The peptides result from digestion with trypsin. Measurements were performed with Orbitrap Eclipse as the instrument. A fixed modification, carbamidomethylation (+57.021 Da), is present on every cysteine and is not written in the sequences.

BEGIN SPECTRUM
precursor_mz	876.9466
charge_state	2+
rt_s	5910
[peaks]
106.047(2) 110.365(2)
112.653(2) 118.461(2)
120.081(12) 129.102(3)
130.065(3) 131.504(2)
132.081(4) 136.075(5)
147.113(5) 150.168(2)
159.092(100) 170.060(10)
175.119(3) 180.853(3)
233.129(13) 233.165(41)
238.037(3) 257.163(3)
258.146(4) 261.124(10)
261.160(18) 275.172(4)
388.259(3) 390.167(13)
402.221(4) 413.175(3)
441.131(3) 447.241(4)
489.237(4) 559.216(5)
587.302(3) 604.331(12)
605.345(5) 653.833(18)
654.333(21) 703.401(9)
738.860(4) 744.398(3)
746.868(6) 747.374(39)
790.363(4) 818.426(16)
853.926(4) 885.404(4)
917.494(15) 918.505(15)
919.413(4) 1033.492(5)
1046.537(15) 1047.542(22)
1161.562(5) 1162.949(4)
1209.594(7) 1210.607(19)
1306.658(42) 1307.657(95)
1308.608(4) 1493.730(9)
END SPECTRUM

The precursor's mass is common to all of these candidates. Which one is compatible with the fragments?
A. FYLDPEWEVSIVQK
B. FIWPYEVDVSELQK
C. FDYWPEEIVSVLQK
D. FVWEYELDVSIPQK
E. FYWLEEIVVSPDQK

Option: B; peptide: FIWPYEVDVSELQK. For the b and y ions, the match counts are 2 for A, 14 for B, 3 for C, 2 for D and 2 for E.

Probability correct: 0.99
Fragment matches: 120.081: Imm-F | 129.102: y1-H2O | 136.075: Imm-Y | 147.113: y1 | 159.092: Imm-W | 233.129: internal-PY-CO | 233.165: a2 | 257.163: y2-H2O | 258.146: y2-NH3 | 261.124: internal-PY | 261.160: b2 | 275.172: y2 | 388.259: y3 | 390.167: internal-PYE | 447.241: b3 | 489.237: internal-PYEV | 587.302: y5-NH3 | 604.331: y5 | 653.833: y11++ | 654.333: y11++ 13C | 703.401: y6 | 746.868: y12++ | 818.426: y7 | 917.494: y8 | 918.505: y8 13C | 1046.537: y9 | 1209.594: y10 | 1306.658: y11